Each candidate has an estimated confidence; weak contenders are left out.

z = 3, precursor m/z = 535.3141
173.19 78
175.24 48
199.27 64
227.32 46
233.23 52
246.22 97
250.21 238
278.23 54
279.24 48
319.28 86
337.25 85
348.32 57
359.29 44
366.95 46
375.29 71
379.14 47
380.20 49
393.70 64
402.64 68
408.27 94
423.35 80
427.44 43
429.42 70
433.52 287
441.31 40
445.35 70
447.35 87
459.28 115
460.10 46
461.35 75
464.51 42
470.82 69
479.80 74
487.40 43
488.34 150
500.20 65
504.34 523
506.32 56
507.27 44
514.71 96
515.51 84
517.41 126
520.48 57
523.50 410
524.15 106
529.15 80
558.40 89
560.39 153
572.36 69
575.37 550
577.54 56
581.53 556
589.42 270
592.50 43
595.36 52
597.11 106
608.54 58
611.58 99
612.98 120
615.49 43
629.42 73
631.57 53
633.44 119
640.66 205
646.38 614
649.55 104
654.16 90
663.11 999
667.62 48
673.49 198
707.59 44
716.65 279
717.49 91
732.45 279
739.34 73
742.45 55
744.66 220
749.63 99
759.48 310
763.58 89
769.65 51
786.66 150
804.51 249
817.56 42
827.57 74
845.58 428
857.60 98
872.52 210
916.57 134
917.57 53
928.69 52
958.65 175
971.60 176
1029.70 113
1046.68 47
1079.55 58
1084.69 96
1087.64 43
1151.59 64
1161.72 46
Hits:
1. TAPLHIVILAAGQGSR, probability 99%
PTMs: none
Elemental formula: C71H122N22O20
Calculated monoisotopic mass: 1602.9206 Da
Matched intensity: 43%
Backbone bonds with an ion: 12 of 15
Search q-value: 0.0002
Measured neutral mass: 1602.920 Da
Residues whose order the peaks leave open: T1-A2, P3-L4, G14-S15
Fragment matches:
* 173.19 = b(2)
* 175.24 = y(1)
* 319.28 = y(3)
* 408.27 = y(12)^3
* 423.35 = b(8)^2
* 447.35 = y(4)
* 504.34 = y(5)
* 520.48 = b(5)
* 575.37 = y(6)
* 611.58 = y(12)^2
* 615.49 = b(6)-H2O
* 633.44 = b(6)
* 646.38 = y(7)
* 663.11 = b(14)-H2O^2
* 716.65 = y(14)^2
* 732.45 = b(7)
* 759.48 = y(8)
* 827.57 = b(8)-H2O
* 845.58 = b(8)
* 872.52 = y(9)
* 958.65 = b(9)
* 971.60 = y(10)
* 1029.70 = b(10)
* 1084.69 = y(11)

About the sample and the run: Experimental condition: run type: fraction series; organism: Candidatus Nanohaloarchaeum antarcticus with Halorubrum lacusprofundi (enrichment co-culture); material: cells (whole cell protein extract); extract: SDS-PAGE gel slice, in-gel trypsin digest; fraction: gel slice 52-95 kDa. Proteins were proteolysed with trypsin. These spectra were measured on Orbitrap Fusion Lumos. Fragment masses are of low resolution, good to about 0.5 m/z.